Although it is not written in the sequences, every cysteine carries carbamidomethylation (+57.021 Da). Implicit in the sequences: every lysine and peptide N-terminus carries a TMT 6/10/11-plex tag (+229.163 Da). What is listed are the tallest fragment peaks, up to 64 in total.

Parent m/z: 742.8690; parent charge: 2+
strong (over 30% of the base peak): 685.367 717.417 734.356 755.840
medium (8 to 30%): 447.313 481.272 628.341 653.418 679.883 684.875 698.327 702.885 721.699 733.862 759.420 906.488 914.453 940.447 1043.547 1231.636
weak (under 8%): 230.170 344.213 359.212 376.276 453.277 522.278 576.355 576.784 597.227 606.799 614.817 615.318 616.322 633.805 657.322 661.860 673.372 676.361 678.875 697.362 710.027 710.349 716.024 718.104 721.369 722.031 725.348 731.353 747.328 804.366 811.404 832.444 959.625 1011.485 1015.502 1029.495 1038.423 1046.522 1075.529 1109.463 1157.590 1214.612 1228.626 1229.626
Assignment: NHFS[Phospho]NEAK
Posterior probability: 0.99
Could also be: none
Mods: phosphorylation on S4; Formula: C56[13C]8H100N15[15N]2O21P; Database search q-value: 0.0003; Protein match: RecQ mediated genome instability protein 1 OB-fold domain-containing protein (PF3D7_1015400, Q8IJP1); Species: Plasmodium falciparum; Observed mass: 1483.723 Da
Ions assigned:
376.276	y1
447.313	y2
576.355	y3
344.213	b1
481.272	b2
628.341	b3
1038.423	b6
1109.463	b7
673.372	y4-NH3
759.420	y5-H3PO4
906.488	y6-H3PO4
1043.547	y7-H3PO4
522.278	y7-H3PO4++
697.362	b4-H3PO4
811.404	b5-H3PO4
940.447	b6-H3PO4
1011.485	b7-H3PO4
453.277	a2
733.862	parent-H2O++
734.356	parent-NH3++
230.170	whole tag

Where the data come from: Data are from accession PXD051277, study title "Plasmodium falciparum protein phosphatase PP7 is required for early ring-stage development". Sample: Plasmodium falciparum 3D7. Experimental condition: strain: 3D7 DiCre PP7-HA:loxP; material: schizonts (saponin-lysed parasite pellet); medium: RPMI 1640 with Albumax II in human erythrocytes; extract: SMOAC phosphopeptide enrichment, basic reversed-phase fractionation; tmt channels: vehicle (DMSO) vs rapamycin-induced PP7 disruption, 5 each; fraction: fraction 4. Proteins were cut into peptides with trypsin. The peptide ions were fragmented by CID; the mass spectrometer was Orbitrap Eclipse.